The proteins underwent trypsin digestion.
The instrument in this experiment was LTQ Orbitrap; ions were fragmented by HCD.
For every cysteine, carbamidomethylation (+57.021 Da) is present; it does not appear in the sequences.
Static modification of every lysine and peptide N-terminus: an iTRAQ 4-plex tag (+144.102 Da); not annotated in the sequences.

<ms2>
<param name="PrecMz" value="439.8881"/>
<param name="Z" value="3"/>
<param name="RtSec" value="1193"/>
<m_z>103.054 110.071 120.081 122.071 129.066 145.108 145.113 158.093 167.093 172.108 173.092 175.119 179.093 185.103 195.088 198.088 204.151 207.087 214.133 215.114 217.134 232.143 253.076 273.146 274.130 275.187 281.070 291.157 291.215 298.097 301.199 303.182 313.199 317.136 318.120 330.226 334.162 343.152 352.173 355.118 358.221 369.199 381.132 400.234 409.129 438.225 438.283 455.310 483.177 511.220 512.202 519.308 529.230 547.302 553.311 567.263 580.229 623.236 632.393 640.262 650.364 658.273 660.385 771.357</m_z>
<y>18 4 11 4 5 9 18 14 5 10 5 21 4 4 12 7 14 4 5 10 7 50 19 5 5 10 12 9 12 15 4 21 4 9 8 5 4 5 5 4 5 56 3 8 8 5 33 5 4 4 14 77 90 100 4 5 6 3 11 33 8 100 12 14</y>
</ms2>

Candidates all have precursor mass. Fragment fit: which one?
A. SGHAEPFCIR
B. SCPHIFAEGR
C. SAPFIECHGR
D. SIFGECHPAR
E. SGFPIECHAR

C, i.e. SAPFIECHGR. b and y ions matched in the spectrum: 2 for A, 2 for B, 11 for C, 3 for D and 2 for E.

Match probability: 98%
Peak annotations: 110.071: H immonium, 120.081: F immonium, 145.108: intact tag, 158.093: y1-NH3, 167.093: int(HG-CO), 175.119: y1, 185.103: y3^2, 195.088: int(HG), 215.114: y2-NH3, 232.143: b1, 275.187: a2, 298.097: int(CH), 303.182: b2, 352.173: y3-NH3, 355.118: int(CHG), 369.199: y3, 400.234: b3, 511.220: y4-H2O, 512.202: y4-NH3, 519.308: a4, 529.230: y4, 547.302: b4, 632.393: a5, 640.262: y5-H2O, 658.273: y5, 660.385: b5, 771.357: y6